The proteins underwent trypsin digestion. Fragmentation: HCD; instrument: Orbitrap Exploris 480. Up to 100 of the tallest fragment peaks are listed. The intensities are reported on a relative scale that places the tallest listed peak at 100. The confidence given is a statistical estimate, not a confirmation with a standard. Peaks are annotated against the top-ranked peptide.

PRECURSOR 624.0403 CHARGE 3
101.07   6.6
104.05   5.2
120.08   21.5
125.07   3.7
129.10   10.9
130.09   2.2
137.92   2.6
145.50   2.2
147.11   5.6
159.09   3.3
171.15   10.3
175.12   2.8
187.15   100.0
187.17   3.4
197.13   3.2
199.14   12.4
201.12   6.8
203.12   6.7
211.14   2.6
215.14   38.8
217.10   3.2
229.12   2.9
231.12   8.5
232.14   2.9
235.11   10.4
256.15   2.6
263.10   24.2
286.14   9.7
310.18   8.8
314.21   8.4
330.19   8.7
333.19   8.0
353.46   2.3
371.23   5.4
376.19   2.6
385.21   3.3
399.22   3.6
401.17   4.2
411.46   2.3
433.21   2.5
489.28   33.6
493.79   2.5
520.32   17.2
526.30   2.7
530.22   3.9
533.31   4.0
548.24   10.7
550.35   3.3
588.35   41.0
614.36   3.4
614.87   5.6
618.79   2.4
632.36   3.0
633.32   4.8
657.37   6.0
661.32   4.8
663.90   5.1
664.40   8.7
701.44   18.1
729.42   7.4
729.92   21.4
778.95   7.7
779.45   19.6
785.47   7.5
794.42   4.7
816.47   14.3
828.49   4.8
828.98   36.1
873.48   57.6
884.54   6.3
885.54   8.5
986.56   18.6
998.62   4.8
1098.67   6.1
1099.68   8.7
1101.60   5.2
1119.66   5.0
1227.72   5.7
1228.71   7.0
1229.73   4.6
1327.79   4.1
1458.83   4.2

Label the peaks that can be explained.
187.15 -> a2, 873.48 -> b8, 215.14 -> b2, 986.56 -> b9, 520.32 -> y4, 129.10 -> y1-H2O, 310.18 -> y2, 330.19 -> int VVM, 314.21 -> b3, 778.95 -> y13++, 785.47 -> y6, 729.42 -> y12++, 884.54 -> y7, 1098.67 -> y9, 657.37 -> y5, 1227.72 -> y10, 147.11 -> y1, 104.05 -> imm M, 663.90 -> y11++, 828.49 -> y14++, 614.36 -> y10++, 197.13 -> b2-H2O, 526.30 -> b5-H2O, 130.09 -> y1-NH3

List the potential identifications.
TIVVMVETLVKHPLYK
How sure: confident
Also possible: none found
Apparently also in the isolation window: FDIGDIVGVTGR/2 at m/z 624.84, with 175.12 -> y1, 232.14 -> y2, 263.10 -> b2, 333.19 -> y3, 376.19 -> b3, 489.28 -> y5, 548.24 -> b5, 588.35 -> y6, 661.32 -> b6, 701.44 -> y7, 816.47 -> y8, 1101.60 -> y11